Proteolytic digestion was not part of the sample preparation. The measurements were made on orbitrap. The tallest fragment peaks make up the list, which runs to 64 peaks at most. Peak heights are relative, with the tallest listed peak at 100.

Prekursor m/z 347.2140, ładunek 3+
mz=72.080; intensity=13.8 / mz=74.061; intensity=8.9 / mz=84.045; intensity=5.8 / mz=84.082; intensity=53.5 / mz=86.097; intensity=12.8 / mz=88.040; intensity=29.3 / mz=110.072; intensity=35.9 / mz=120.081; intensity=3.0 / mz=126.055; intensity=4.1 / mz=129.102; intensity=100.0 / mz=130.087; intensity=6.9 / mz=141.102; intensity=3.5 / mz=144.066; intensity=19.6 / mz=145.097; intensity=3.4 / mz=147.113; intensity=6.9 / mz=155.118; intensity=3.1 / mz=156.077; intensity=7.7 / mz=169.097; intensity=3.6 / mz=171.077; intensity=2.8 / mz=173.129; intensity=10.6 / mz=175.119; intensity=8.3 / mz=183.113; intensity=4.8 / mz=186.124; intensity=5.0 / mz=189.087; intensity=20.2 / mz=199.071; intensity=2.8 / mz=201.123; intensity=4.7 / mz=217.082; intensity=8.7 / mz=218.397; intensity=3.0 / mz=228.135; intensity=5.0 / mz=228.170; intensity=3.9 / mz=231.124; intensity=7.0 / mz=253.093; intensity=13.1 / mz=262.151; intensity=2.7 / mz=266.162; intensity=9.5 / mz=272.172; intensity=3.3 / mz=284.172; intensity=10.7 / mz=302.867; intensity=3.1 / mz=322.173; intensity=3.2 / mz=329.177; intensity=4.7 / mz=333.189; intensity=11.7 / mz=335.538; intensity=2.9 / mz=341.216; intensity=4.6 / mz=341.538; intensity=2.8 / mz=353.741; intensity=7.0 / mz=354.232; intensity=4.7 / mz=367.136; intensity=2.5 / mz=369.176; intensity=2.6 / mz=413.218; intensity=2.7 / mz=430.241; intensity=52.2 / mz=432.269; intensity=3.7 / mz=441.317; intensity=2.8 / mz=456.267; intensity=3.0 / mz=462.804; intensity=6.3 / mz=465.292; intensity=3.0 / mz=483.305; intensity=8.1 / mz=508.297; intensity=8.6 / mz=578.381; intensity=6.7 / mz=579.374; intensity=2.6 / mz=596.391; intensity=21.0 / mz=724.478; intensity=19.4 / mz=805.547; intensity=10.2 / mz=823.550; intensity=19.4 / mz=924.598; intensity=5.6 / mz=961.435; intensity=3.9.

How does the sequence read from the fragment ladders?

For precursor m/z 347.2140 and charge 3+: neutral mass 1038.620 Da.

Here is the y series, read from the C-terminus and starting from water plus a proton (19.018):
y1 147.113: +128.095 = K
y2 284.172: +137.059 = H
y4 483.305: +199.133 = a gap (could be A + K, in either order)
y5 596.391: +113.086 = L/I
y6 724.478: +128.087 = K
y7 823.550: +99.072 = V
y8 924.598: +101.048 = T
Last y ion to whole peptide (MH+): 115.03 = D

These steps get as far as DTVKL<gap 199.133>HK, leaving the gaps open. Each L may be isoleucine.

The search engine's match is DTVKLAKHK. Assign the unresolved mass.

The gap of 199.133 is AK, calculated 199.132.
Calculated mass 1038.619 Da; observed 1038.620 Da.

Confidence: near certain
Annotation: 72.080 = immonium V; 74.061 = y(1) 2+; 84.082 = immonium K-NH3; 86.097 = immonium L/I; 88.040 = a(1); 110.072 = immonium H; 129.102 = y(1)-H2O; 130.087 = y(1)-NH3; 147.113 = y(1); 189.087 = a(2); 199.071 = b(2)-H2O; 217.082 = b(2); 266.162 = y(2)-H2O; 284.172 = y(2); 341.216 = prec-H2O 3+; 341.538 = prec-NH3 3+; 354.232 = y(6)-NH3 2+; 441.317 = int KLAK; 462.804 = y(8) 2+; 465.292 = y(4)-H2O; 483.305 = y(4); 596.391 = y(5); 724.478 = y(6); 823.550 = y(7); 924.598 = y(8)